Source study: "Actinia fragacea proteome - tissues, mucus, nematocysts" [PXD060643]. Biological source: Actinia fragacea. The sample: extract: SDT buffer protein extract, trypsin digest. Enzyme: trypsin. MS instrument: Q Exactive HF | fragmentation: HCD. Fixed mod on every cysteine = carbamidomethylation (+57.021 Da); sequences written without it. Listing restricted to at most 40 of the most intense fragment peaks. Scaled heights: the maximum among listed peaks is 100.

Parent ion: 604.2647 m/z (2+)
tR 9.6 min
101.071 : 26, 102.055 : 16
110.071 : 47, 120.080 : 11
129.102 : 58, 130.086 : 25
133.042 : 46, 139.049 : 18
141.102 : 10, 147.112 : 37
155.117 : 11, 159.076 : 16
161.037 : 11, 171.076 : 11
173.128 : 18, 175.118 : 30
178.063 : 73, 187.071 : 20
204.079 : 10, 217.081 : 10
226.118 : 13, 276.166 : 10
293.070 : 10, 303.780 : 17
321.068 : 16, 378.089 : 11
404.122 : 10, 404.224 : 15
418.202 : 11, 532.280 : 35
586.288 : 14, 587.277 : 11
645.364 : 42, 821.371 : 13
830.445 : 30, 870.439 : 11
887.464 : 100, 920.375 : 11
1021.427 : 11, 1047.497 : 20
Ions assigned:
* 175.12 = y1 +R
* 276.17 = y2 +T
* 404.22 = y3 +Q
* 532.28 = y4 +Q
* 645.36 = y5 +L
* 830.45 = y7 +GQ
* 887.46 = y8 +G
* 1047.50 = y9 +C
* 321.07 = b2 +CC
* 378.09 = b3 +G
* 870.44 = y8-NH3
* 133.04 = a1
* 293.07 = a2
* 101.07 = Imm-Q
ID: CCGGQLQQTR (0.99)
Modified residues: only the fixed ones | Calculated mass: 1206.5234 Da | Error: -7.1 ppm | Cleavages seen: 8 of 9 | Observed mass: 1206.515 Da